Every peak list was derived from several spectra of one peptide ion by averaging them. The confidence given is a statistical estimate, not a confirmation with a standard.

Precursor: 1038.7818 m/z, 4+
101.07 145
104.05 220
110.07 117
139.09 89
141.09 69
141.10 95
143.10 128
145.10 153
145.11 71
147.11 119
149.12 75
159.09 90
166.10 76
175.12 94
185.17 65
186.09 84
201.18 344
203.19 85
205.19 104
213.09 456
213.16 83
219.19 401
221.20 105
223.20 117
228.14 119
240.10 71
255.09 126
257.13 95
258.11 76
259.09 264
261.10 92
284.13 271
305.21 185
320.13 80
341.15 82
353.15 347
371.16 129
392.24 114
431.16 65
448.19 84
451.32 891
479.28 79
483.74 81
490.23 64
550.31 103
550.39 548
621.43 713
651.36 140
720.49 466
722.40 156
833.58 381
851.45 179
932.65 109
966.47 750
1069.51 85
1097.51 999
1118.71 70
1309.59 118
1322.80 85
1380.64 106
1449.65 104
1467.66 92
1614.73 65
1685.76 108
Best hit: [iTRAQ8plex]-SSATAEDMPDASFAGQQETFLNVQGFDAVLVAVK[iTRAQ8plex]
Assignment confidence: high, 99%
Next best: none
PTMs: an iTRAQ 8-plex tag on the N-terminus and an iTRAQ 8-plex tag on K34
Calculated monoisotopic mass: 4151.0982 Da
Source protein: Phosphoenolpyruvate synthase (ppsA, P23538)
Protein positions: 128-161
Organism: Escherichia coli
Ions assigned:
immonium Q: 101.07
immonium M: 104.05
internal VL-CO: 185.17
internal GQ: 186.09
internal PD: 213.09
internal VL: 213.16
internal LN: 228.14
internal QE-H2O: 240.10
internal QQ: 257.13
internal QE: 258.11
internal PDA: 284.13
cleaved tag: 305.21
internal GFD: 320.13
internal PDAS: 371.16
b(1)+: 392.24
internal QGFD: 448.19
y(1)+: 451.32
b(2)+: 479.28
b(3)+: 550.31
y(2)+: 550.39
y(3)+: 621.43
b(4)+: 651.36
y(4)+: 720.49
b(5)+: 722.40
y(5)+: 833.58
b(6)+: 851.45
y(6)+: 932.65
b(7)+: 966.47
a(8)+: 1069.51
b(8)+: 1097.51
y(8)+: 1118.71
b(10)+: 1309.59
y(10)+: 1322.80
b(11)+: 1380.64
b(12)-H2O+: 1449.65
b(12)+: 1467.66
b(13)+: 1614.73
b(14)+: 1685.76

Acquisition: Organism(s): Escherichia coli. Peptides were fragmented with HCD.